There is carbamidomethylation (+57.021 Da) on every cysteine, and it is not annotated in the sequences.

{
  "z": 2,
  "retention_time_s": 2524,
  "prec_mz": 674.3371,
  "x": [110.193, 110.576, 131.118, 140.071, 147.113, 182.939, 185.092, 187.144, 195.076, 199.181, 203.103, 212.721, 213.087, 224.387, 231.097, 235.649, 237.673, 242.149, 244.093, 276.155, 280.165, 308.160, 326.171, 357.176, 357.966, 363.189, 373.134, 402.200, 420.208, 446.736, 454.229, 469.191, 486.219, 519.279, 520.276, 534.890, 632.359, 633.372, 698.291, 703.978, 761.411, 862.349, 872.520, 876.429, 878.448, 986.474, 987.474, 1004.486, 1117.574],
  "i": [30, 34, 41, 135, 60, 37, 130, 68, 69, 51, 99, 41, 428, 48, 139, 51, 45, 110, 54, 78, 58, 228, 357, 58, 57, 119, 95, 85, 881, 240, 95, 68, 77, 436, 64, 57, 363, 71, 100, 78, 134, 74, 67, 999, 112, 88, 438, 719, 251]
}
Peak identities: {"876.429": "y8", "420.208": "y4", "1004.486": "y9", "519.279": "y5", "213.087": "b2-H2O", "632.359": "y6", "326.171": "b3-H2O", "1117.574": "y10", "231.097": "b2", "761.411": "y7", "363.189": "y3", "242.149": "int. IQ", "698.291": "b6-H2O", "203.103": "a2", "454.229": "b4-H2O", "373.134": "int. QDQ[Deamidated]", "986.474": "y9-H2O", "402.200": "y4-H2O", "276.155": "y2", "486.219": "int. IQDQ[Deamidated]", "147.113": "y1", "357.176": "int. IQD", "244.093": "int. QD"}
First choice: ETIQDQ[Deamidated]LVGSEK
Estimated probability: 0.99
Runners-up: none
Elemental formula: C56H94N14O24; Monoisotopic mass: 1346.6565 Da; Mass error: +2.3 ppm; Intensity explained: 71%; Backbone bonds with an ion: 10 of 11; Protein: Tumor necrosis factor receptor superfamily member 10D (TNFRSF10D, Q9UBN6); Location: 360-371; Measured neutral mass: 1346.660 Da; Order not shown by the fragments: E1-T2

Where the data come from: Species sampled: Homo sapiens. The proteins had been digested by trypsin. Fragmentation method: HCD.